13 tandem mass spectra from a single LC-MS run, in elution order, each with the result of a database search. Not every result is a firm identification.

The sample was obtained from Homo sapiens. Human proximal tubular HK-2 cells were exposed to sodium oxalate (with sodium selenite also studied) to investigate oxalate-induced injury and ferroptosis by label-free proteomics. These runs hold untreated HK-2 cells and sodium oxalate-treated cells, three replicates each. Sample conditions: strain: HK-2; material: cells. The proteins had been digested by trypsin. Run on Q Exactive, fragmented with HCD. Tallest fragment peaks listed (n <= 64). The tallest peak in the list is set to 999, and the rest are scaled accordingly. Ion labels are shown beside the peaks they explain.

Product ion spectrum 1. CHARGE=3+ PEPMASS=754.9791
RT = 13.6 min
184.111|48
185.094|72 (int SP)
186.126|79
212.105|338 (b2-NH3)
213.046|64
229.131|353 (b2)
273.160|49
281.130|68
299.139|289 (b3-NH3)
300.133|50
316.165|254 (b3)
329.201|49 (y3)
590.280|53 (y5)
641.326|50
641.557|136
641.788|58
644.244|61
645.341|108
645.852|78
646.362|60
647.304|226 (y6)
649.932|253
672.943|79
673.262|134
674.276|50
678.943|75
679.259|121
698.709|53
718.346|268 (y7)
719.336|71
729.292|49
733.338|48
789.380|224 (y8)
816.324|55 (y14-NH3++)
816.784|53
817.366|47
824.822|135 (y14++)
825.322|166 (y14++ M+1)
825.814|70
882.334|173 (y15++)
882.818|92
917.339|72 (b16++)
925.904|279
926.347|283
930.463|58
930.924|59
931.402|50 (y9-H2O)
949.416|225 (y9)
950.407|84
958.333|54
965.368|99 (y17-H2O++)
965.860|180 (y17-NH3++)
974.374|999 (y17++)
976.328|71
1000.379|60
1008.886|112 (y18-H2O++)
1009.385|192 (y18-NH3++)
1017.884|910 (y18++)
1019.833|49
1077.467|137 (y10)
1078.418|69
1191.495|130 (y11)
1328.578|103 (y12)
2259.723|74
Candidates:
1. GK[Carbamyl]SPSDC[Carbamidomethyl]C[Carbamidomethyl]HNQC[Carbamidomethyl]AAGC[Carbamidomethyl]TGPR	70%
2. [Carbamyl]-GKSPSDC[Carbamidomethyl]C[Carbamidomethyl]HNQC[Carbamidomethyl]AAGC[Carbamidomethyl]TGPR	20%
The fragments leave the site open.
Protein: Epidermal growth factor receptor (EGFR, P00533); Species: Homo sapiens; Precursor neutral mass: 2261.915 Da

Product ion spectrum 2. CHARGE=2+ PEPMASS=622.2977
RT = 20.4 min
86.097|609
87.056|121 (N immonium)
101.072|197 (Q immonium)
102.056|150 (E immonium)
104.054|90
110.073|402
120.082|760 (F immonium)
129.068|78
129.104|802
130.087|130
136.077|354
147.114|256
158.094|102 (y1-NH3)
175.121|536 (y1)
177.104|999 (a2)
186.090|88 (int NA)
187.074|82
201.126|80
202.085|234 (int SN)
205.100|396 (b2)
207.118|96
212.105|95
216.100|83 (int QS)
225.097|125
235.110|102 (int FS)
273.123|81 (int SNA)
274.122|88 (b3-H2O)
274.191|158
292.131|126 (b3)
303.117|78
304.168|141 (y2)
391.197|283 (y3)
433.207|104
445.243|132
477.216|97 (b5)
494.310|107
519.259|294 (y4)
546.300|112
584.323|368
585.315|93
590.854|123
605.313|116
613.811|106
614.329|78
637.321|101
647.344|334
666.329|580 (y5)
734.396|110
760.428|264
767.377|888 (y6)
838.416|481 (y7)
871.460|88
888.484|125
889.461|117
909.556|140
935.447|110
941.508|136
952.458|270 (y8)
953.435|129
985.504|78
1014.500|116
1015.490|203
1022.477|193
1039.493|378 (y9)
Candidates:
1. GFSNATFQSER	99%
Mods: none; Monoisotopic mass: 1242.5629 Da; Precursor error: +14.4 ppm; Protein: Glutaminase kidney isoform, mitochondrial (GLS, O94925); Species: Homo sapiens; Precursor neutral mass: 1242.581 Da

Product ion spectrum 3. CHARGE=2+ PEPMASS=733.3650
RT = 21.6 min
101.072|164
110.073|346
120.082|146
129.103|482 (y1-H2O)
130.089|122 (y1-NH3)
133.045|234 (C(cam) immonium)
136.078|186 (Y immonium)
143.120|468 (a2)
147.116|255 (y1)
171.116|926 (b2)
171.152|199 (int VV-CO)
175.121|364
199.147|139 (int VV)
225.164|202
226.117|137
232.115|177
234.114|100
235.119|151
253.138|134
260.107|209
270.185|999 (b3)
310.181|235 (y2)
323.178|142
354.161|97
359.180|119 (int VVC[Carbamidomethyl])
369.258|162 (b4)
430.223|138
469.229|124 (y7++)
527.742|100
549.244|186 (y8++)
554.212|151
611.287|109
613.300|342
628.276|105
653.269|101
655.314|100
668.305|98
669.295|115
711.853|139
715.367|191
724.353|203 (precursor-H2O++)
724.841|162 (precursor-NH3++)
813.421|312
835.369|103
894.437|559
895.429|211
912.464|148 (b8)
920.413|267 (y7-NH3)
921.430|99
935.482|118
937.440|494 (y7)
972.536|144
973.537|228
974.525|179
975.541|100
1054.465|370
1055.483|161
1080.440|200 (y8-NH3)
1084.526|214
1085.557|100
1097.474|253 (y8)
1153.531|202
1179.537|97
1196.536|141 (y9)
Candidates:
1. AVVVC[Carbamidomethyl]PK[Carbamyl]DEDYK	90%
Mods: carbamidomethylation on C5 and carbamylation on K7; Monoisotopic mass: 1464.6919 Da; Precursor error: +16.1 ppm; Protein: Heterogeneous nuclear ribonucleoprotein U (HNRNPU, Q00839); Species: Homo sapiens; Precursor neutral mass: 1464.715 Da

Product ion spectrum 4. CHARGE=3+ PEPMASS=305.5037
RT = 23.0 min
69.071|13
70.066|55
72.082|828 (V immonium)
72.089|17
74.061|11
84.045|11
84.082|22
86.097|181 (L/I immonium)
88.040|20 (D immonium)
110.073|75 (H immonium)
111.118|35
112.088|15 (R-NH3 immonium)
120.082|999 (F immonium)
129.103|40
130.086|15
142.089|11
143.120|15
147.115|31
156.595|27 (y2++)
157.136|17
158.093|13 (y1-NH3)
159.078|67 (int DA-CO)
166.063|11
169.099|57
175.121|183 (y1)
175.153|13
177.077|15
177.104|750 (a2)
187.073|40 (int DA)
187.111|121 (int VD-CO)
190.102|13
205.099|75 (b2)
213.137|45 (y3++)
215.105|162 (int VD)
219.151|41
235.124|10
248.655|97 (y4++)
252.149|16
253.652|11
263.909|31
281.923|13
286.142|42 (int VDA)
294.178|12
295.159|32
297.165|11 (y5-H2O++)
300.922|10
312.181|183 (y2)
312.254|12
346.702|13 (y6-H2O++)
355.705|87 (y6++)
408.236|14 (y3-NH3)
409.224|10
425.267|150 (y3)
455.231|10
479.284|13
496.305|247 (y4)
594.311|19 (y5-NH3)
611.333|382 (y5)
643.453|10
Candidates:
1. GFVDALHR	99%
Mods: none; Monoisotopic mass: 913.4770 Da; Precursor error: +13.4 ppm; Protein: Far upstream element-binding protein 3 (FUBP3, Q96I24); Species: Homo sapiens; Precursor neutral mass: 913.489 Da

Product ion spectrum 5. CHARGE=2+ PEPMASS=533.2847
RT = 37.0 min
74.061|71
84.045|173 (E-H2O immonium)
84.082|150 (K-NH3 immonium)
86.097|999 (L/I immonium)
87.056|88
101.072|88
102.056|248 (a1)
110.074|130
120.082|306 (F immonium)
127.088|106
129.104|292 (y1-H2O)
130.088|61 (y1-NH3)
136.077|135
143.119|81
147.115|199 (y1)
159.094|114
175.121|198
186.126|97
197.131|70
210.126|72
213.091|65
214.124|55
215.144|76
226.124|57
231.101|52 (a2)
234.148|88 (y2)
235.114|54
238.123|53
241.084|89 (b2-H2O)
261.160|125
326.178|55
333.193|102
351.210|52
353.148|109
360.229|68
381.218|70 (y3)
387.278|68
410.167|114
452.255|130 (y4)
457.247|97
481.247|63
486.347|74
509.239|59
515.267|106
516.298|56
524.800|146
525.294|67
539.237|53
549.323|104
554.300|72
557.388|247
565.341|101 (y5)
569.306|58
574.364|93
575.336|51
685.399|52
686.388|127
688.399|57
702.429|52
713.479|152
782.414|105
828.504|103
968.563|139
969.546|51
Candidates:
1. EEEIIAFSK	90%
Mods: none; Monoisotopic mass: 1064.5390 Da; Precursor error: +14.9 ppm; Protein: Septin-10 (SEPTIN10, Q9P0V9); Species: Homo sapiens; Precursor neutral mass: 1064.555 Da

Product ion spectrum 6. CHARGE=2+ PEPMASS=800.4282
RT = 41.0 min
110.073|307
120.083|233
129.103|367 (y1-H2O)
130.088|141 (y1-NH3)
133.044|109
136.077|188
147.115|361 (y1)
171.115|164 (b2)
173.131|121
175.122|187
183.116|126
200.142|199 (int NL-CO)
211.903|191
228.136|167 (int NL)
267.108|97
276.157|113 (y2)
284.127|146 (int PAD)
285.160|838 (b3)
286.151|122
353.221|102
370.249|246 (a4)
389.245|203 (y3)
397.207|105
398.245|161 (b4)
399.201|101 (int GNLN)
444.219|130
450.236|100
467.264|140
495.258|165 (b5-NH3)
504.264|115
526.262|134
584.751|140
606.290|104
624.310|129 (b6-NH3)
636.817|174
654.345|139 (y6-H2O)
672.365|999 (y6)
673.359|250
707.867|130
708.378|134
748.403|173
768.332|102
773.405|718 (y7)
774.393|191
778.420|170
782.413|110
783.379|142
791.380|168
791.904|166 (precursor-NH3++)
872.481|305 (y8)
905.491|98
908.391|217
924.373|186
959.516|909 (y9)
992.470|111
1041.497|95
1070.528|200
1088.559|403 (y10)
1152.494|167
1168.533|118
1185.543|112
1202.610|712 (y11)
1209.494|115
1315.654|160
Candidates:
1. IGNLNESVTPADLEK	99%
Mods: none; Monoisotopic mass: 1598.8152 Da; Precursor error: +16.7 ppm; Protein: Insulin-like growth factor 2 mRNA-binding protein 1 (IGF2BP1, Q9NZI8); Species: Homo sapiens; Precursor neutral mass: 1598.842 Da

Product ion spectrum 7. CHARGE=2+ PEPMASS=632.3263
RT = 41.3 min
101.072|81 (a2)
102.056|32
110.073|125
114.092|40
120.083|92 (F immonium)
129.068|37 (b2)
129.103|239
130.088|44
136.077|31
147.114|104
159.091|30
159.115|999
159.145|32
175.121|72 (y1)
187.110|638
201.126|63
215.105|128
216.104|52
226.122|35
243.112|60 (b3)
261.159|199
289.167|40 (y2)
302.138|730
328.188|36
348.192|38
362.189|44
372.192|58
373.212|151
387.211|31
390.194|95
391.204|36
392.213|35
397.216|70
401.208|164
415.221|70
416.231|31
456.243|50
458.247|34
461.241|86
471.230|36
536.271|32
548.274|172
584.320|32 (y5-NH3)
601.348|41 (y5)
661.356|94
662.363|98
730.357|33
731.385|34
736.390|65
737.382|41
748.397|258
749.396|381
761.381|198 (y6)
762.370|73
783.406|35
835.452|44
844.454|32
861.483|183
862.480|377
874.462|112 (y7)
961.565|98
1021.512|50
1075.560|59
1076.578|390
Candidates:
1. AGNFIC[Carbamidomethyl]QALNR	85%
2. something unlisted	15%
Mods: carbamidomethylation on C6; Monoisotopic mass: 1262.6190 Da; Precursor error: +15.1 ppm; Protein: Hydroxymethylglutaryl-CoA lyase, mitochondrial (HMGCL, P35914); Species: Homo sapiens; Precursor neutral mass: 1262.638 Da

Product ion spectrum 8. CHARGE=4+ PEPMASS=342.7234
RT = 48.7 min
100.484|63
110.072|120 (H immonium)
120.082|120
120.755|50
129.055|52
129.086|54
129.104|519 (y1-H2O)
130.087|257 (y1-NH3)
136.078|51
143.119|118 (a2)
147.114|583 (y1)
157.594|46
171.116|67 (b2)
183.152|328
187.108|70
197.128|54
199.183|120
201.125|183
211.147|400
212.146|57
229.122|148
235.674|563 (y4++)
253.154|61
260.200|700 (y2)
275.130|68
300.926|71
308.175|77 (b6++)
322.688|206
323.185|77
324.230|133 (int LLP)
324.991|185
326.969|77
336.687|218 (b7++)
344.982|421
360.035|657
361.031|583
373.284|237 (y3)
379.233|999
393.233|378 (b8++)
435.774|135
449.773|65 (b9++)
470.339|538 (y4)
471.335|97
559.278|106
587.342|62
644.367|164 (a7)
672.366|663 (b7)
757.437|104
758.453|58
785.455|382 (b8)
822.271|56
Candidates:
1. IGIHHGGLLPILK	99%
Mods: none; Monoisotopic mass: 1366.8449 Da; Precursor error: +14.3 ppm; Protein: Exosome RNA helicase MTR4 (MTREX, P42285); Species: Homo sapiens; Precursor neutral mass: 1366.864 Da

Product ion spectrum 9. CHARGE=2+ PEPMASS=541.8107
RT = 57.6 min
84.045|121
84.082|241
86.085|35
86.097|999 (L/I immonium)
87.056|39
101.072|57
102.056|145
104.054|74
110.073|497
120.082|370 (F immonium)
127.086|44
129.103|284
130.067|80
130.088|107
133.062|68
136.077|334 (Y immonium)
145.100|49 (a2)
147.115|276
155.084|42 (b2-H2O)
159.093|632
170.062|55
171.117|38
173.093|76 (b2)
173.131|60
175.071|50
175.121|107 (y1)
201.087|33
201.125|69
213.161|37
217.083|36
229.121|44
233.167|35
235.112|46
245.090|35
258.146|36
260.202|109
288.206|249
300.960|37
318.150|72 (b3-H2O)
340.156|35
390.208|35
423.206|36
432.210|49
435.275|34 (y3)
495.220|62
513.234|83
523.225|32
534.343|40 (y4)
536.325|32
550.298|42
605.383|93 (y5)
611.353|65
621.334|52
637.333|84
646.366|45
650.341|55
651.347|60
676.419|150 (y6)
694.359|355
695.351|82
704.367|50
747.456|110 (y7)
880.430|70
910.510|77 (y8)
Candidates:
1. ATYAAAVLFR	95%
Mods: none; Monoisotopic mass: 1081.5920 Da; Precursor error: +13.7 ppm; Precursor neutral mass: 1081.607 Da

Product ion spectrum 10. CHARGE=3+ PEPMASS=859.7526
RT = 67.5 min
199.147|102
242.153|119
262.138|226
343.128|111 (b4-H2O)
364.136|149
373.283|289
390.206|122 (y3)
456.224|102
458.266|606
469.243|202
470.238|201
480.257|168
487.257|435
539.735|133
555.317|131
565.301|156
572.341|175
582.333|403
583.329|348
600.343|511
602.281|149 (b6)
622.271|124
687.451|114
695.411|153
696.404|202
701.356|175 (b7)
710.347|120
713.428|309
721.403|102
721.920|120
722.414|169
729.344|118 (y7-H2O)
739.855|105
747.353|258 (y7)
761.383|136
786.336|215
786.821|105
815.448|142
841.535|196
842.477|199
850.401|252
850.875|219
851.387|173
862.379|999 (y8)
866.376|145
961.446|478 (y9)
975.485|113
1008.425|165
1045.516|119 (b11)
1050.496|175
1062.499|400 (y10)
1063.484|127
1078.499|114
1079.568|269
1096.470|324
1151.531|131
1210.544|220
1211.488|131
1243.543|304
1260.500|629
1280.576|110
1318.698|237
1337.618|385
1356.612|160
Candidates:
1. GDSTLQVSSGLNENLTVN[Deamidated]GGGWNEK	90%
Mods: deamidation on N18; Monoisotopic mass: 2576.1991 Da; Precursor error: +14.3 ppm; Protein: Protein LYRIC (MTDH, Q86UE4); Species: Homo sapiens; Precursor neutral mass: 2576.236 Da

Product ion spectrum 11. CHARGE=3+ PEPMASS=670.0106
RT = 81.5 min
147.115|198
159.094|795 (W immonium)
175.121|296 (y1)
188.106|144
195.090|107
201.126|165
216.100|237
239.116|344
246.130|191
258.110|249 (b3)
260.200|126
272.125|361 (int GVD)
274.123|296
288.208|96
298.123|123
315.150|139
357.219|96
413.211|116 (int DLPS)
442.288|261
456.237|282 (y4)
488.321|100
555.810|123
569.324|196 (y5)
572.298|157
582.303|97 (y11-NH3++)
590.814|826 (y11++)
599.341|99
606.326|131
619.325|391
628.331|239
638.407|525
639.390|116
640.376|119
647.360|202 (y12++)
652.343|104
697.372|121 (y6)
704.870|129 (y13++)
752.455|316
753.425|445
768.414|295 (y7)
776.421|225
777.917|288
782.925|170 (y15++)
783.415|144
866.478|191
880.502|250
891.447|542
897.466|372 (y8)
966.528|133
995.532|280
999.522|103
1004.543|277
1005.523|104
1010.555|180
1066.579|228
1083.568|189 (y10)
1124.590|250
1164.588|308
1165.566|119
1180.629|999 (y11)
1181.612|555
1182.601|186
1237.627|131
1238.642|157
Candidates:
1. GAEWGVDLPSVEAQLGSHR	99%
Mods: none; Monoisotopic mass: 2006.9810 Da; Precursor error: +14.4 ppm; Protein: Plectin (PLEC, Q15149); Species: Homo sapiens; Precursor neutral mass: 2007.010 Da

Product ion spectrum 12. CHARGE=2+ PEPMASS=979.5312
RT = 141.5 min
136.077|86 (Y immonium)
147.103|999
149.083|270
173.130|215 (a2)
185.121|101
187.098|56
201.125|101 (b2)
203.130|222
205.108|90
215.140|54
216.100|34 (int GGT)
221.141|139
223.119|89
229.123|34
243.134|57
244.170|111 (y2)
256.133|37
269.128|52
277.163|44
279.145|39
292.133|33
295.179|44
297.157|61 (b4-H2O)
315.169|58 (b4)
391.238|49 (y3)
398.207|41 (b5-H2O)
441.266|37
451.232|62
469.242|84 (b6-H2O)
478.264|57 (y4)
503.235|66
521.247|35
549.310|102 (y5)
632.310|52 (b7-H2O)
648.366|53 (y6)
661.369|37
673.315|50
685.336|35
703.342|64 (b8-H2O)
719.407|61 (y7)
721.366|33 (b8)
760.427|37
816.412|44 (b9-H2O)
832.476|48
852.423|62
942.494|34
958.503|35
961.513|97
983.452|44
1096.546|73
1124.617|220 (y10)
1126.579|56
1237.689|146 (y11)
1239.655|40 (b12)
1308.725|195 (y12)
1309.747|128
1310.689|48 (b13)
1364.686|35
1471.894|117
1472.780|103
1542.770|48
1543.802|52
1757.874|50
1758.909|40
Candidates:
1. TVGGTAYAIYELAVASFPK	99%
Mods: none; Monoisotopic mass: 1957.0197 Da; Precursor error: +14.4 ppm; Protein: Cytochrome c oxidase subunit 7A2, mitochondrial (COX7A2, P14406); Species: Homo sapiens; Precursor neutral mass: 1957.048 Da

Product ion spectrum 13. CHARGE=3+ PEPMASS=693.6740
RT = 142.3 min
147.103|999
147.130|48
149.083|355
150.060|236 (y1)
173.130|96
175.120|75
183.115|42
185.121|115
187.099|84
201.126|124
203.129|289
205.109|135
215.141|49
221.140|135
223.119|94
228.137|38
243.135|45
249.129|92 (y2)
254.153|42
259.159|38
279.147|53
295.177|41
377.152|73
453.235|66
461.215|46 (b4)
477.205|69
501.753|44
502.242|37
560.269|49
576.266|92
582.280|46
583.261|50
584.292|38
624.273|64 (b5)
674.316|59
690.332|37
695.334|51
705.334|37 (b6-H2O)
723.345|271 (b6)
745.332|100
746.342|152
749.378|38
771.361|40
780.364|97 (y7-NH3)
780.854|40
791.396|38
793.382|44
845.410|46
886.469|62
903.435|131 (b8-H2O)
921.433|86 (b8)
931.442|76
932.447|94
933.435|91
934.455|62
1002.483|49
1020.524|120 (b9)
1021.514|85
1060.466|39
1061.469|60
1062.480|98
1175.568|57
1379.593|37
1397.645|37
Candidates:
1. FPSEYVPTVFDNYAVTVM	90%
Mods: none; Monoisotopic mass: 2077.9707 Da; Precursor error: +14.2 ppm; Protein: Cell division control protein 42 homolog (CDC42, P60953); Species: Homo sapiens; Precursor neutral mass: 2078.000 Da